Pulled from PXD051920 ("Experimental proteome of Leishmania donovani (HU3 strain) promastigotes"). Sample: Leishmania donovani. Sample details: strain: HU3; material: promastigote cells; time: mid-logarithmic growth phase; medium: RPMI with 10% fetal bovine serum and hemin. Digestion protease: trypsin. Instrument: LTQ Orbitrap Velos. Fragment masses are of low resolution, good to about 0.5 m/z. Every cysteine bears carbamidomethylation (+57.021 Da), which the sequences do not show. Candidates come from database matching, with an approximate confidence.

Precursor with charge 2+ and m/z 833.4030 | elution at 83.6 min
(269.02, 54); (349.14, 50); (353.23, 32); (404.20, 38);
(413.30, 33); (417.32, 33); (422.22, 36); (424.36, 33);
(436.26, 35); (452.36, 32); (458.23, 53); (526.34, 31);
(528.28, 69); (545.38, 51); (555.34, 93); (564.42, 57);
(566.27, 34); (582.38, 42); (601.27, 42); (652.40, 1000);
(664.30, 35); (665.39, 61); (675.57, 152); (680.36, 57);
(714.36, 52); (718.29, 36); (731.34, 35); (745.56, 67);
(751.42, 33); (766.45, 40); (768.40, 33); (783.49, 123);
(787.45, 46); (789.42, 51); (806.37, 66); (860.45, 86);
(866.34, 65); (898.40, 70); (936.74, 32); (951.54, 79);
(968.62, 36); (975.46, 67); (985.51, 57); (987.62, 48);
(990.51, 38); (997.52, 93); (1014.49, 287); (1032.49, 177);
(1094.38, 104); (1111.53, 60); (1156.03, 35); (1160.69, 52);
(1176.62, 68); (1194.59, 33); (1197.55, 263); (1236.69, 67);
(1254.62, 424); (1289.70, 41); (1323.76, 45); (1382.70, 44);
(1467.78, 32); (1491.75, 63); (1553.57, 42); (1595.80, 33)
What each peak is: y6 (652.40); y12 (1254.62); b10 (1014.49); y11 (1197.55); y7 (783.49); b11-NH3 (1094.38); b10-NH3 (997.52); y5 (555.34); y8 (898.40); b9-NH3 (866.34); b15 (1491.75); b11 (1111.53); y9 (985.51); y4 (458.23); y13 (1382.70); y7-NH3 (766.45); b7-NH3 (664.30); b6 (566.27); b8-NH3 (751.42); b8 (768.40); b5-NH3 (452.36)
Putative peptide: AIVQGPDSDMPPPGER, secure
Formula: C70H112N20O25S
Share of listed intensity explained: 57%
Order not fixed by the main ion series: A1-V3, P13-E15